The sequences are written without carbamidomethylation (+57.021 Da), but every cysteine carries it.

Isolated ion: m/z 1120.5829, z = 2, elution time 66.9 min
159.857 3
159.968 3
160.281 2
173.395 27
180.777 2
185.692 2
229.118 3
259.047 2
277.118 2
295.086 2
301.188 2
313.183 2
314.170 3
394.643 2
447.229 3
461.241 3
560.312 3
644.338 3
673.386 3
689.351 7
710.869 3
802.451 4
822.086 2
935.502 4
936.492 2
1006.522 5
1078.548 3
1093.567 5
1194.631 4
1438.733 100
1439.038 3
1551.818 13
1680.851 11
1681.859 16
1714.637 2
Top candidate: LAQ[Deamidated]FVELPFTSASAEFNVLR
Reliability: 0.85
Other possibilities: none in contention
PTMs: deamidation on Q3 | Monoisotopic mass: 2239.1525 Da | Precursor mass error: -0.6 ppm | Share of listed intensity explained: 72% | Protein: Bacterial extracellular solute-binding protein (FEAC_09250, A0A0D8FVB3) | Taxon: Ferrimicrobium acidiphilum | Measured neutral mass: 2239.151 Da | Stretches of unproven order: L1-Q3, P8-F9, S13-R20
Ion assignments: 1438.733 = y13, 1681.859 = y15 isotope, 1551.818 = y14, 1680.851 = y15, 689.351 = b6, 1093.567 = y10, 1006.522 = y9, 1194.631 = y11, 935.502 = y8, 802.451 = b7, 710.869 = y13-H2O^2, 560.312 = b5, 229.118 = internal VE, 314.170 = b3, 461.241 = b4, 277.118 = internal Q[Deamidated]F

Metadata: Organism: Ferrimicrobium acidiphilum DSM 19497. Recorded for this sample: run type: fraction series; strain: DSM 19497; material: cells; fraction: basic reverse phase fraction 01. Peptides were generated by digestion with trypsin. Spectra were acquired by HCD fragmentation; the instrument was Orbitrap Fusion.